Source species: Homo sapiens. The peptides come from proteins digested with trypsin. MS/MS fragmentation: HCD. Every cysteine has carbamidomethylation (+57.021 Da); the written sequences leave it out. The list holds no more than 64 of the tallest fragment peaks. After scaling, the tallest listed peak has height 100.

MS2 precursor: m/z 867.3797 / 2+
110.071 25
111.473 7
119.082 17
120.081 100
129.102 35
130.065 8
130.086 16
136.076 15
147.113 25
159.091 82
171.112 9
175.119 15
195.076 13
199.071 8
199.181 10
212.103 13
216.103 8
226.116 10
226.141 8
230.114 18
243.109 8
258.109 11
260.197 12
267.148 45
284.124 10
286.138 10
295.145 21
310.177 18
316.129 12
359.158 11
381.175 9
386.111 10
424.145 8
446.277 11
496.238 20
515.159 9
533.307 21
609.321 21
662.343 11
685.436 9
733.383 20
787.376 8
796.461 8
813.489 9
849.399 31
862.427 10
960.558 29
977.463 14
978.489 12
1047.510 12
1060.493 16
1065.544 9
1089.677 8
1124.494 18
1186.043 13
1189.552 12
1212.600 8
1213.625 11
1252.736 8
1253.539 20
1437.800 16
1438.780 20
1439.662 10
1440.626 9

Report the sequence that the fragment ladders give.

Precursor: m/z 867.3797; charge: 2+; neutral mass: 1732.745 Da.

y series | from C-terminus | start H2O + H+ (19.018):
y1 147.113: +128.095 = K
y2 260.197: +113.084 = L/I
y3 446.277: +186.080 = W
y4 533.307: +87.030 = S
y5 662.343: +129.036 = E
y6 733.383: +71.040 = A
y7 862.427: +129.044 = E
y8 977.463: +115.036 = D
y9 1124.494: +147.031 = M(+15.99)
y10 1253.539: +129.045 = E
End of the y ladder to MH+: 480.21 = a stretch that the mass alone does not identify

Partial sequence: [480.21]EM(ox)DEAESWLK. L stands for leucine or isoleucine, which have the same mass.

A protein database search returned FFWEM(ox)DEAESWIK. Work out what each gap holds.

- FFW: calculated 480.216, observed 480.21
Its calculated mass is 1732.744 Da, and the precursor gives 1732.745.

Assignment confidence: high, 99%
Peak assignments: immonium F (120.081) | y1-H2O (129.102) | y1-NH3 (130.086) | y1 (147.113) | immonium W (159.091) | y2 (260.197) | a2 (267.148) | b2 (295.145) | WE internal (316.129) | y3 (446.277) | y4 (533.307) | y5 (662.343) | y6 (733.383) | y7 (862.427) | y8 (977.463) | y9-CH4SO (1060.493) | y9 (1124.494) | y10 (1253.539)